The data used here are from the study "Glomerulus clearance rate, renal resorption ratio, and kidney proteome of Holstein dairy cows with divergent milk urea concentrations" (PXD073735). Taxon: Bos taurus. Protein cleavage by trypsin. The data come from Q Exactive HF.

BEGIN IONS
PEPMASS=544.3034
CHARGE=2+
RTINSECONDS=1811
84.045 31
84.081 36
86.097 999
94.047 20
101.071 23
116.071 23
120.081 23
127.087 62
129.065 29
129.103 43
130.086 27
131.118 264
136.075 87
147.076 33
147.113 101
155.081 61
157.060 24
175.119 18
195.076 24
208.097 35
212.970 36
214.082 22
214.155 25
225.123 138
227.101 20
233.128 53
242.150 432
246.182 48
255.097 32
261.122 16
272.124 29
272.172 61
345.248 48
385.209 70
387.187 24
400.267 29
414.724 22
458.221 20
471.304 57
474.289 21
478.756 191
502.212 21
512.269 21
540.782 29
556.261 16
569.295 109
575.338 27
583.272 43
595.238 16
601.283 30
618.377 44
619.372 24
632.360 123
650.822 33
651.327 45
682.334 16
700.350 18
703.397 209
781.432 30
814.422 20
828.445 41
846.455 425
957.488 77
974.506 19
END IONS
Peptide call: IQE(me)AGTEVVK, probability 90%
Modifications: methylation on E3
Precursor error: +0.1 ppm
Share of listed intensity explained: 68%
Bond coverage: 9 of 9
Source protein: Malate dehydrogenase, mitochondrial (MDH2, Q32LG3)
Observed mass: 1086.592 Da
Annotation:
mz,ion
147.113,y1
246.182,y2
345.248,y3
474.289,y4
575.338,y5
632.360,y6
703.397,y7
846.455,y8
974.506,y9
242.150,b2
385.209,b3
129.103,y1-H2O
130.086,y1-NH3
828.445,y8-H2O
414.724,y8-H2O(2+)
957.488,y9-NH3
478.756,y9-H2O(2+)
225.123,b2-NH3
214.155,a2
129.065,internal AG
272.124,internal QE(me)
387.187,internal GTEV
84.045,imm(E-H2O)
84.081,imm(K-NH3)
86.097,imm(L/I)
101.071,imm(Q)